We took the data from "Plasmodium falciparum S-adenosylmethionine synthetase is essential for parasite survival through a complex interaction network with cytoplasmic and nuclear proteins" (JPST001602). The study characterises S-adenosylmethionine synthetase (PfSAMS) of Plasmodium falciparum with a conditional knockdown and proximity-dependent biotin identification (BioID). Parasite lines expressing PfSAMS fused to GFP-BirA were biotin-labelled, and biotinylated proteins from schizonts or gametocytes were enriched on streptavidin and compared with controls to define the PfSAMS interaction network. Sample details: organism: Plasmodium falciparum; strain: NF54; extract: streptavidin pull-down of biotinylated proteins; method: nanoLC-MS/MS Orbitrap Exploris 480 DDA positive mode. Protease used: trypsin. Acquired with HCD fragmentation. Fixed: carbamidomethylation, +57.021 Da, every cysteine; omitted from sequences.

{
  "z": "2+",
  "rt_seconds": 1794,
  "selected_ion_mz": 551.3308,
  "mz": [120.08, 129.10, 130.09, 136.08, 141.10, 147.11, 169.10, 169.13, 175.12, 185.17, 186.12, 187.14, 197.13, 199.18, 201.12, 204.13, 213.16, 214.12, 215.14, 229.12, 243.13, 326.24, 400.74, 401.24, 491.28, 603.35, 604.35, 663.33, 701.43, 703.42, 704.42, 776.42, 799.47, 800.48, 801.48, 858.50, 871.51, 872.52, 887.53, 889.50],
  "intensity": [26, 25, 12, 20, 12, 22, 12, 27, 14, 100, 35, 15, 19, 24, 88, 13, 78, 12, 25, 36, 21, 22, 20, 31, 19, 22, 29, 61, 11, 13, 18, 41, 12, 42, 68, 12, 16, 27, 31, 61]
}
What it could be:
1) LVLLGDTSVGK: very strong, 99%
Modifications: none; Molecular formula: C49H88N12O16; Monoisotopic mass: 1100.6441 Da; Precursor error: +2.7 ppm; Stretches of unproven order: L1-V2, G5-V9
Peak labels: 185.17 is a2, 213.16 is b2, 889.50 is y9, 663.33 is y7, 776.42 is y8, 186.12 is y2-H2O, 129.10 is y1-H2O, 326.24 is b3, 147.11 is y1, 204.13 is y2, 130.09 is y1-NH3